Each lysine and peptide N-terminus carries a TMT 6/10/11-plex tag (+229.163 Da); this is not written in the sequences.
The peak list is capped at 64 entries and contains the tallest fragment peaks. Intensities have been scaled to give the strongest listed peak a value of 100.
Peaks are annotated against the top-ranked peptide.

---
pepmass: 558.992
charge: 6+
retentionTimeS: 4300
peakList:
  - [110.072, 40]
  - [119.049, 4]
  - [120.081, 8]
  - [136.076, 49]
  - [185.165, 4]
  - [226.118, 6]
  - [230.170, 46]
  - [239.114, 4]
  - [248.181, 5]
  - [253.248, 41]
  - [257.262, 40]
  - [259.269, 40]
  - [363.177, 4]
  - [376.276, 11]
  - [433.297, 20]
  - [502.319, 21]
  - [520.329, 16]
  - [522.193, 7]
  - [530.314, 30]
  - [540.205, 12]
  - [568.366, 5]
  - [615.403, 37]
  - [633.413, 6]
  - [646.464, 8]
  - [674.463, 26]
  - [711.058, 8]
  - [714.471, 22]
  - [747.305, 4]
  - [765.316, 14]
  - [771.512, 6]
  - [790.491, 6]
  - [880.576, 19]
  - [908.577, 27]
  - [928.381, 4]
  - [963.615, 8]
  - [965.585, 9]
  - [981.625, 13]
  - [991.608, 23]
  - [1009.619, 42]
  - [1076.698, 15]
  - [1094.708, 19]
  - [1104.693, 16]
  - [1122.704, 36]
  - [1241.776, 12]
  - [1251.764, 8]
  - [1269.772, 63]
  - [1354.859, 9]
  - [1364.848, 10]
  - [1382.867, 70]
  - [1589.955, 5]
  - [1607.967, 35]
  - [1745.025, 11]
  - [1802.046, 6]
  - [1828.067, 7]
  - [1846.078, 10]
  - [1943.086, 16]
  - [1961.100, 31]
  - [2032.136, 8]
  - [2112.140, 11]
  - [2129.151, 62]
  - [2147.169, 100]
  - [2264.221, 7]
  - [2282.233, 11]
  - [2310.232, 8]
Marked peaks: none made
Assignment: not identified

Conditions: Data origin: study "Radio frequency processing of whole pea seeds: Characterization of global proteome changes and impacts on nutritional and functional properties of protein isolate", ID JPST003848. The sample is from Lathyrus oleraceus subsp. oleraceus. Protein isolate from pea seeds, TMT labelling, fractionation into 8 fractions per plex, LC-MS/MS on Q Exactive. Recorded for this sample: material: seed protein isolate. Proteins were proteolysed with trypsin. For these measurements the instrument was Q Exactive.